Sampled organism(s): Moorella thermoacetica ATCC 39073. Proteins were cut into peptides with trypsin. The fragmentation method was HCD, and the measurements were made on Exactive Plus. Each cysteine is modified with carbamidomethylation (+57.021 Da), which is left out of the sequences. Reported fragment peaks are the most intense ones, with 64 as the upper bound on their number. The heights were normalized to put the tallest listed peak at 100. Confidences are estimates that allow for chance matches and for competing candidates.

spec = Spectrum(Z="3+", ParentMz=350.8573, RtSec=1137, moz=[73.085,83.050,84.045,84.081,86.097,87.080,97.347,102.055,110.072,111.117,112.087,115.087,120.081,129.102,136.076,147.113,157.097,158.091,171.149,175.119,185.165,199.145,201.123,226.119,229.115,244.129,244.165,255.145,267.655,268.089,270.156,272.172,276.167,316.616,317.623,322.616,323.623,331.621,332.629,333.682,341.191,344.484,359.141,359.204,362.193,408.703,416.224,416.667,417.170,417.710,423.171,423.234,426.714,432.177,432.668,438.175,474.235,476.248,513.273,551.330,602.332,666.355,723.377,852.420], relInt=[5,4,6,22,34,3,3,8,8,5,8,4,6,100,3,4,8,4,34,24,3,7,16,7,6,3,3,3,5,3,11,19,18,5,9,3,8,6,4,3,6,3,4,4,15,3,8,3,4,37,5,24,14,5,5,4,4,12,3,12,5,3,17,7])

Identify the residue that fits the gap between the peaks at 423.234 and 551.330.
The residue mass of lysine (K) is 128.095, which matches the gap of 128.096.

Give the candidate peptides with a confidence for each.
VVEGDKFTR 0.99

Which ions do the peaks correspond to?
E-H2O immonium (84.045) | K-NH3 immonium (84.081) | E immonium (102.055) | R-NH3 immonium (112.087) | F immonium (120.081) | y1-NH3 (158.091) | a2 (171.149) | y1 (175.119) | b2 (199.145) | y4-NH3 2+ (267.655) | y2 (276.167) | y5 2+ (333.682) | y6 2+ (362.193) | y7-H2O 2+ (417.710) | y3 (423.234) | y7 2+ (426.714) | y8 2+ (476.248) | y4 (551.330) | y5 (666.355) | y6 (723.377) | y7 (852.420)

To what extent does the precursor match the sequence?
Computed m/z 350.8575, giving -0.5 ppm error.

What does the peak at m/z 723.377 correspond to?
The signal at m/z 723.377 corresponds to y6, namely the last 6 residues (GDKFTR), charge 1+.

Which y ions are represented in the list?
y1, y2, y3, y4, y5, y6, y7 and y8.